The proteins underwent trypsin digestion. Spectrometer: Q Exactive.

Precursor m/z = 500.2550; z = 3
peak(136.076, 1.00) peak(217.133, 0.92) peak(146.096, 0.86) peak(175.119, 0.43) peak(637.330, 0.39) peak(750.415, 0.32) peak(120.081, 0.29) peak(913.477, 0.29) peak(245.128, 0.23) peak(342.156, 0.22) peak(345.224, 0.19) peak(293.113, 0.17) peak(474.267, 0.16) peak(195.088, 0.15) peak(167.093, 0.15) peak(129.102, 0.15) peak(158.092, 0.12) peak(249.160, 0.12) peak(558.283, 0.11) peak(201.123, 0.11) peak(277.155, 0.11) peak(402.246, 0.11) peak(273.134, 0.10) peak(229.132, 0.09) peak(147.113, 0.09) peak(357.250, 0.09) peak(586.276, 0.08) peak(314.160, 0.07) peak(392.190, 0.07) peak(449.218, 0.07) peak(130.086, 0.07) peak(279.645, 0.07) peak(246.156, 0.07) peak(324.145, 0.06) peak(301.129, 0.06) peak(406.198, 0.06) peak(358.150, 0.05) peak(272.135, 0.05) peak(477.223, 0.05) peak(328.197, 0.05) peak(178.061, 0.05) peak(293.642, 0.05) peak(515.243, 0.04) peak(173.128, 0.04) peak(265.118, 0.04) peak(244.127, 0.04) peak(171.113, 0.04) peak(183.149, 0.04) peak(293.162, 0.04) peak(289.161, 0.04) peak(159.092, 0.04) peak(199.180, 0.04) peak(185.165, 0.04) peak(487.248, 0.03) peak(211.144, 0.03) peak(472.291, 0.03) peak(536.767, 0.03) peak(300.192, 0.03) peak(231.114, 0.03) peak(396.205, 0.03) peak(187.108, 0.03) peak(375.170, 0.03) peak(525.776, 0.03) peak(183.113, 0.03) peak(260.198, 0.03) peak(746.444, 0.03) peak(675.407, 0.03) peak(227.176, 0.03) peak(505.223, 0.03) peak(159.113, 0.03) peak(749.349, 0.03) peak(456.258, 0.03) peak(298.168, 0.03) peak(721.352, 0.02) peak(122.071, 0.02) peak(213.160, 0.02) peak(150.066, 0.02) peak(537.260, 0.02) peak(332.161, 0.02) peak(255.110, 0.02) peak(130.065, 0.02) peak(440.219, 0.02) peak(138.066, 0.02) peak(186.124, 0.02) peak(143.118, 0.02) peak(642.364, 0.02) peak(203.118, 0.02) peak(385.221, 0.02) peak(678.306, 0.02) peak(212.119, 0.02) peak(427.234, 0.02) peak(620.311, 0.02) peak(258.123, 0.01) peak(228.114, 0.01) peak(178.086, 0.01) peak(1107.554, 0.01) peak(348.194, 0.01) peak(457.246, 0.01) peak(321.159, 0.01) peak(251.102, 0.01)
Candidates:
* [Delta:H(2)C(2)]-AFFGHYLYEVAR 90%
Theoretical neutral mass: 1497.7405 Da
Error: +1.8 ppm
Intensity explained: 67%
Observed mass: 1497.743 Da
Residues whose order the peaks leave open: A1-F2
Interpreted peaks: imm. F at 120.081, imm. Y at 136.076, internal-VA-CO at 143.118, y1-NH3 at 158.092, internal-GH-CO at 167.093, internal-VA at 171.113, y1 at 175.119, internal-GH at 195.088, a2 at 217.133, y2-NH3 at 229.132, b2 at 245.128, y2 at 246.156, internal-YL-CO at 249.160, internal-YE-CO at 265.118, internal-HY-CO at 273.134, internal-YL at 277.155, internal-YE at 293.113, b5++ at 293.642, internal-HY at 301.129, y3-NH3 at 328.197, internal-FGH at 342.156, y3 at 345.224, internal-GHY at 358.150, b6++ at 375.170, internal-LYE at 406.198, internal-YLY at 440.219, b4 at 449.218, y4-H2O at 456.258, y7++ at 457.246, y4 at 474.267, internal-FGHY at 505.223, y8++ at 525.776, a5 at 558.283, b5 at 586.276, y5 at 637.330, y6 at 750.415, y7 at 913.477, y9 at 1107.554